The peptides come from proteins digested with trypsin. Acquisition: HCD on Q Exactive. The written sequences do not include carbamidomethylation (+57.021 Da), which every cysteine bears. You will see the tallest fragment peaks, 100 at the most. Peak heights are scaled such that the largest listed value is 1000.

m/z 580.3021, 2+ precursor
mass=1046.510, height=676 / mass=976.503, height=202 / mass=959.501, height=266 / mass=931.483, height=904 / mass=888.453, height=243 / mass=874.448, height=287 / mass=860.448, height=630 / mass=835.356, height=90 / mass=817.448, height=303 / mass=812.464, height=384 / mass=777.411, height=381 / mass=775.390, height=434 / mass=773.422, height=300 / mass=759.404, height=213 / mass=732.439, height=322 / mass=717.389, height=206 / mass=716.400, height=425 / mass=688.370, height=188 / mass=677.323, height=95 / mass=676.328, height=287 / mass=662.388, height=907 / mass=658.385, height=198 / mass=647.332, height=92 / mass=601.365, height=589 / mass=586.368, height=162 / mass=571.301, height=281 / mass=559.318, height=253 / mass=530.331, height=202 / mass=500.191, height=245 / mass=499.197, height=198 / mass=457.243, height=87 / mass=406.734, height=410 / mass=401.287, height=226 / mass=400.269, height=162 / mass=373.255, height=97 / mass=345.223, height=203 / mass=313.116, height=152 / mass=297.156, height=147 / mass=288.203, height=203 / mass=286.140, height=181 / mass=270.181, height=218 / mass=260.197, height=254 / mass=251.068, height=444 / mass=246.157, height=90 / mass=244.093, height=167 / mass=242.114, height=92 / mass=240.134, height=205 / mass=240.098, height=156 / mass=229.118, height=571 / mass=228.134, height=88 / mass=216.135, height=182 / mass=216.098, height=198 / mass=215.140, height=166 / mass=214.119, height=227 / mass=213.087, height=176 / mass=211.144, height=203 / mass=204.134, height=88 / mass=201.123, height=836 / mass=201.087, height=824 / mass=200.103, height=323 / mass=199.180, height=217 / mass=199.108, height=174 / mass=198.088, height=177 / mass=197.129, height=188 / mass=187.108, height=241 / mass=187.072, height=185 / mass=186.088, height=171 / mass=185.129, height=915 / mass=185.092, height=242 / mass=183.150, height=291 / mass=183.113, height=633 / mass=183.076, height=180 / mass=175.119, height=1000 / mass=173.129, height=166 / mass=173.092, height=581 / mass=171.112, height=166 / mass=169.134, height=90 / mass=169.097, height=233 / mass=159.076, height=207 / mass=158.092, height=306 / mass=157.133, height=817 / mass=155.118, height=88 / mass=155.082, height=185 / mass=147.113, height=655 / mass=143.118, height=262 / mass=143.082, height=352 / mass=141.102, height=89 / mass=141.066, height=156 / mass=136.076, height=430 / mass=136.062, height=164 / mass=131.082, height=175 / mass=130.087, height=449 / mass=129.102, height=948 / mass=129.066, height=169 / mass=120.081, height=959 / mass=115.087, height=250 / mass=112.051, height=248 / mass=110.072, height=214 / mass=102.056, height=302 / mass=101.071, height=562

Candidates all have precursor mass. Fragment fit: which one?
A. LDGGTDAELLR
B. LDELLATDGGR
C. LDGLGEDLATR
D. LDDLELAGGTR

Candidate A.

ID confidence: very strong, 99%
What each peak is:
102.056 imm. E
158.092 y1-17
175.119 y1
198.088 int(GGT-18)
201.123 a2
216.098 int(GGT)
229.118 b2
286.140 b3
288.203 y2
401.287 y3
457.243 y9-18^2
530.331 y4
571.301 precursor-18^2
601.365 y5
716.400 y6
817.448 y7
931.483 y9
1046.510 y10